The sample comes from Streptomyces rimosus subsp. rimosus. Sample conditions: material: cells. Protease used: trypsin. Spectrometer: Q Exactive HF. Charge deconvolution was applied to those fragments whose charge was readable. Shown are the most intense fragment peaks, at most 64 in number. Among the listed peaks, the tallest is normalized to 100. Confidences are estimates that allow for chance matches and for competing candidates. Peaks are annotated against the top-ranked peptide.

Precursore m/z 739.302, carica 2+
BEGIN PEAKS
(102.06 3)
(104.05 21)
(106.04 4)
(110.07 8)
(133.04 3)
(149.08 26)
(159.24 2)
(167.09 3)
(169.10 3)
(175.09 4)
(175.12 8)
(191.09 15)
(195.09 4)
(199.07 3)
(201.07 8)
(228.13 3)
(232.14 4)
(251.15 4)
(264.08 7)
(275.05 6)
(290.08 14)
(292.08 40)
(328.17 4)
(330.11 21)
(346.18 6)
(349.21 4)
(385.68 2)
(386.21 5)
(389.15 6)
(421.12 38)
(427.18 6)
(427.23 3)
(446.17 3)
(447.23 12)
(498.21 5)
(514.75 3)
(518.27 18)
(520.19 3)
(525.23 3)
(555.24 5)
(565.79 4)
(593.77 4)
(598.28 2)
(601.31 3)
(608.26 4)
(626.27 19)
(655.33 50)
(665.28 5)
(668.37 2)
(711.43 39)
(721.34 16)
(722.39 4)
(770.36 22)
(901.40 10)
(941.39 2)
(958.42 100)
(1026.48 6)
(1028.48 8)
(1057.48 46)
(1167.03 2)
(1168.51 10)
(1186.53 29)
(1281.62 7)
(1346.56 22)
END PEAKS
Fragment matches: 102.06 = imm(E), 104.05 = imm(M), 110.07 = imm(H), 133.04 = imm(C(cam)), 175.12 = y1, 232.14 = y2, 264.08 = a2, 290.08 = int. C[+57.0215]E, 292.08 = b2, 328.17 = y6++, 346.18 = y3, 385.68 = y7++, 389.15 = int. C[+57.0215]EV, 421.12 = b3, 446.17 = int. C[+57.0215]EVG, 447.23 = y4, 518.27 = y5, 520.19 = b4, 593.77 = y11++, 655.33 = y6, 770.36 = y7, 901.40 = y8, 941.39 = y9-NH3, 958.42 = y9, 1057.48 = y10, 1168.51 = y11-H2O, 1186.53 = y11, 1346.56 = y12
Sequence: MC[+57.0215]EVGMDHATNGR
Reliability: 99%
Alternatives: none
Modified residues: carbamidomethylation on C2; Bonds covered: 12 of 12; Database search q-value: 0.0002; Source protein: D-lactate dehydrogenase (cytochrome) (SRIMR7_04535, A0ABY3YUR1); Protein positions: 956-968; Species: Streptomyces rimosus